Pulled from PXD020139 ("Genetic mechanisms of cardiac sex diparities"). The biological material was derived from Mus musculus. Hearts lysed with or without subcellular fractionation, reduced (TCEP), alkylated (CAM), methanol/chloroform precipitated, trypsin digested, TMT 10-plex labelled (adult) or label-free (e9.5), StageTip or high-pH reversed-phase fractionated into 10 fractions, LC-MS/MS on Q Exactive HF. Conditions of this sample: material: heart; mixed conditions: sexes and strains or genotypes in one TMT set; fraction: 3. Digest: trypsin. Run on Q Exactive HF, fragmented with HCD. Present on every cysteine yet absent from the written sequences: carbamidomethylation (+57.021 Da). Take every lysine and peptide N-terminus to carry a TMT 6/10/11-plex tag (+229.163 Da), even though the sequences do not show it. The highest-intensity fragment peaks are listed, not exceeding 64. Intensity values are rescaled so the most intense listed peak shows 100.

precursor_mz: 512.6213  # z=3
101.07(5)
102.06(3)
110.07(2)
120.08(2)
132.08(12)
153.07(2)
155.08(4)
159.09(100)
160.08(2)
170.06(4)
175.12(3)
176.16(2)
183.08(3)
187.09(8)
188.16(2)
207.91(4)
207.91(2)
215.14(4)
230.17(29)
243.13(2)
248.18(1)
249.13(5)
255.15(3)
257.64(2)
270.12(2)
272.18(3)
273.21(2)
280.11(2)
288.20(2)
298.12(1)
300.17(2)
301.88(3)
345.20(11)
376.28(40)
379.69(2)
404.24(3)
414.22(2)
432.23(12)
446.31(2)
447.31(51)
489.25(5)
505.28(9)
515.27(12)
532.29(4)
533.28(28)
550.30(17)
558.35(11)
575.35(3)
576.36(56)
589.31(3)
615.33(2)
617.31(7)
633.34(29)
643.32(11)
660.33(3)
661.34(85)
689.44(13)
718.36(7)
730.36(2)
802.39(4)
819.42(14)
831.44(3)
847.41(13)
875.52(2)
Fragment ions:
m/z 101.07: imm. Q
m/z 102.06: imm. E
m/z 159.09: imm. W
m/z 215.14: LE-28 internal
m/z 230.17: whole tag
m/z 243.13: LE internal
m/z 272.18: WL-28 internal
m/z 300.17: WL internal
m/z 345.20: b1
m/z 376.28: y1
m/z 404.24: a2
m/z 414.22: b2-18
m/z 432.23: b2
m/z 447.31: y2
m/z 505.28: a3
m/z 515.27: b3-18
m/z 533.28: b3
m/z 558.35: y3-18
m/z 576.36: y3
m/z 633.34: a4
m/z 643.32: b4-18
m/z 661.34: b4
m/z 689.44: y4
m/z 819.42: a5
m/z 847.41: b5
m/z 875.52: y5
Putative peptide: DSTQWLEAK
Assignment confidence: firm, 99%
Mods: only the fixed ones; Chemical formula: C63[13C]8H112N14[15N]2O21; Calculated monoisotopic mass: 1534.8397 Da; Mass error: +1.5 ppm; Organism: Mus musculus; Order taken from the database: none